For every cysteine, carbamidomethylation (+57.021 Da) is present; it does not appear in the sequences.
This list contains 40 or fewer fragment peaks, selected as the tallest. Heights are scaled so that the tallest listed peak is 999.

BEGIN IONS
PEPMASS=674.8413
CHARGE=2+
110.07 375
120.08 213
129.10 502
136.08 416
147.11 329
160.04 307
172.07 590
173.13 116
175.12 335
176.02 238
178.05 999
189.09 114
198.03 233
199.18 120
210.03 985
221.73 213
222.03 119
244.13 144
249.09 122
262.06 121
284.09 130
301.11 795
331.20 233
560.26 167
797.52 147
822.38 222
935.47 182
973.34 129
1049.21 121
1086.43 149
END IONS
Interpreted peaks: 129.10 [y1-18], 136.08 [imm(Y)], 147.11 [y1], 172.07 [b2], 284.09 [b3-17], 301.11 [b3], 331.20 [y3], 560.26 [y5], 935.47 [y8]
What it could be:
* NGEIIYVDNPSK (confidence 99%)
Formula: C59H93N15O21
Precursor mass error: +0.7 ppm
Bond coverage: 6 of 11
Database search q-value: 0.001
Neutral mass: 1347.668 Da

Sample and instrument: Proteolytic enzyme: trypsin. Instrument of acquisition: Orbitrap Fusion. The peak lists were processed by MaxQuant, which moves fragments of known charge to their 1+ m/z.